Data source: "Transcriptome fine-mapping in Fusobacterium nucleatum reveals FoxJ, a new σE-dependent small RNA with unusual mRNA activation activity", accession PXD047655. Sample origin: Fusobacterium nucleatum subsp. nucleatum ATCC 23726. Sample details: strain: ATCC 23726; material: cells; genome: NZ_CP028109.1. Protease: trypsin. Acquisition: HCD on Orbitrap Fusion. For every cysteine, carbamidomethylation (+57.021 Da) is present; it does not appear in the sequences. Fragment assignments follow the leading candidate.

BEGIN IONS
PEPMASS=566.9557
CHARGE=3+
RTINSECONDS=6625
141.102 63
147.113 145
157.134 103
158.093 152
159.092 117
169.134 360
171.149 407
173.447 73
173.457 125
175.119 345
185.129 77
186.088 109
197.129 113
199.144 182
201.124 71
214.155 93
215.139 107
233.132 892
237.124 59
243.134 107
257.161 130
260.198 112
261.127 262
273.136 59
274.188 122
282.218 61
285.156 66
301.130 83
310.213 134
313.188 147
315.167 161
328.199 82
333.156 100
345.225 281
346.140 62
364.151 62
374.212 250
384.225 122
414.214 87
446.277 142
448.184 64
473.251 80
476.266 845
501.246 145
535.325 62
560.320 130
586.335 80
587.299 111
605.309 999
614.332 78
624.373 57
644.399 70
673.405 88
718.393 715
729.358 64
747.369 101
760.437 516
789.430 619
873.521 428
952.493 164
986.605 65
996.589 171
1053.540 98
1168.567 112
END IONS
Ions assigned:
mz,ion
605.309,y5
476.266,y4
718.393,y6
789.430,y7
171.149,a2
175.119,y1
345.225,y3
199.144,b2
952.493,y8
158.093,y1-NH3
313.188,b3
257.161,y2-NH3
274.188,y2
384.225,b4
1168.567,y10
587.299,y5-H2O
186.088,int. NA
243.134,int. LE
215.139,int. LE-CO
157.134,int. AL-CO
747.369,b7
333.156,int. NAF
1053.540,y9
328.199,y3-NH3
185.129,int. AL
285.156,int. VNA
729.358,b7-H2O
448.184,int. NAFD
364.151,int. FDT
346.140,int. FDT-H2O
Match: VVNAFDTYALEMAVR
Match confidence: very high
Modified residues: none | Elemental formula: C76H119N19O23S | Monoisotopic mass: 1697.8447 Da | Matched intensity: 55% | Bonds covered: 13 of 14 | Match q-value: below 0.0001
Further peaks fit a co-eluting peptide: M(ox)LISLNWLK (2+), giving y1 147.113, y2 260.198, b2 261.127, b3 374.212, y3 446.277, y4 560.320, y5 673.405, y6 760.437, y7 873.521, y8 986.605